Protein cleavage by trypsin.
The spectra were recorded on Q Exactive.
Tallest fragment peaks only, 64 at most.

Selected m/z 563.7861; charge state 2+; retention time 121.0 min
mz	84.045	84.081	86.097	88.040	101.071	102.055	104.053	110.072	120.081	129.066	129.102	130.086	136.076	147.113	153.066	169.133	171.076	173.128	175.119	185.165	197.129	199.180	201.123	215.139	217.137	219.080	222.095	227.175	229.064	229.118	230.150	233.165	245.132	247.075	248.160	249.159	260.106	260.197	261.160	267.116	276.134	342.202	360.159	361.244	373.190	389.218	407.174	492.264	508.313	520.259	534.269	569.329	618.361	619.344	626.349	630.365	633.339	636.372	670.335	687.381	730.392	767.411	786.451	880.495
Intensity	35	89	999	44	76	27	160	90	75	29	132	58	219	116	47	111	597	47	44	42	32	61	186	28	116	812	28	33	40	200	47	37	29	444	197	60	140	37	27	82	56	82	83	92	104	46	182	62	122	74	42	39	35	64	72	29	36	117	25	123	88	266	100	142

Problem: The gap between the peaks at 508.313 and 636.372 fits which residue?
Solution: That is a gap of 128.059, so it matches glutamine (Q) (residue mass 128.059).

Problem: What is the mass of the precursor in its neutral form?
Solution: 1125.558 Da [(m/z − 1.00728) × 2].

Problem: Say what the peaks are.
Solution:
147.11  y1
248.16  y2
361.24  y3
508.31  y4
636.37  y5
767.41  y6
880.50  y7
247.08  b2
360.16  b3
129.10  y1-H2O
130.09  y1-NH3
230.15  y2-H2O
618.36  y5-H2O
619.34  y5-NH3
229.06  b2-H2O
88.04  a1
219.08  a2
197.13  int(IT-H2O)
215.14  int(IT)
217.14  int(ML-CO)
233.17  int(FI-CO)
245.13  int(ML)
260.11  int(MQ)
261.16  int(FI)
276.13  int(QF)
373.19  int(LMQ)
389.22  int(QFI)
407.17  int(MQF)
520.26  int(LMQF)
84.05  immonium Q-NH3
84.08  immonium K-NH3
86.10  immonium L/I
101.07  immonium Q
104.05  immonium M
120.08  immonium F

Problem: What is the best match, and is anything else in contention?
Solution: DMLMQFITK, probability 99%

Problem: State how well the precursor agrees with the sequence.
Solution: theoretical_mz=563.7854; error=+1.2 ppm.

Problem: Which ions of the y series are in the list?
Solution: y1, y2, y3, y4, y5, y6 and y7.

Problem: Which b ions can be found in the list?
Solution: b2 and b3.

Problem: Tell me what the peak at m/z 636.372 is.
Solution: What appears at m/z 636.372 is y5, namely the last 5 residues (QFITK), charge 1+.